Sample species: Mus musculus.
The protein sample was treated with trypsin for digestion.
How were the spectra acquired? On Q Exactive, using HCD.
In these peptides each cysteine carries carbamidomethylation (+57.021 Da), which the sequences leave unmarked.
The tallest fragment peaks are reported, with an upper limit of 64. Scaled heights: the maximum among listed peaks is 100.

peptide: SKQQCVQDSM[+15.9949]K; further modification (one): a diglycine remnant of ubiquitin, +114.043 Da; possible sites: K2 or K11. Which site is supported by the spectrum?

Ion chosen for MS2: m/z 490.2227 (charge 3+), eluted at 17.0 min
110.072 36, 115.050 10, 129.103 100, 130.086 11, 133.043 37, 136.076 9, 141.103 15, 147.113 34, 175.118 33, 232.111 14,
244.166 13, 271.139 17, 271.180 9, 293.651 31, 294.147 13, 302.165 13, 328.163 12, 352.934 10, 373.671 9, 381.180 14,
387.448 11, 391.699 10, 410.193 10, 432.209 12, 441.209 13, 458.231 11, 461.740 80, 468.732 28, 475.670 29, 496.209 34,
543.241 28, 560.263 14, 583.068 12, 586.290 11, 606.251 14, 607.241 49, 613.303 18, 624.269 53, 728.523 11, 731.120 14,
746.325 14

The modification sits at K2, so the peptide is SK[+114.0429]QQCVQDSM[+15.9949]K. A fit to y1 at 147.113, y4 at 496.209 and y5 at 624.269 is obtained with K2 and not with K11.

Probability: 0.99
Matched peaks: 147.11 = y1 | 294.15 = y2 | 381.18 = y3 | 496.21 = y4 | 624.27 = y5 | 458.23 = b3 | 586.29 = b4 | 293.65 = b4^2+ | 746.33 = b5 | 373.67 = b5^2+ | 129.10 = y1-H2O | 130.09 = y1-NH3 | 432.21 = y4-CH4SO | 606.25 = y5-H2O | 607.24 = y5-NH3 | 441.21 = b3-NH3 | 133.04 = Imm-C(cam)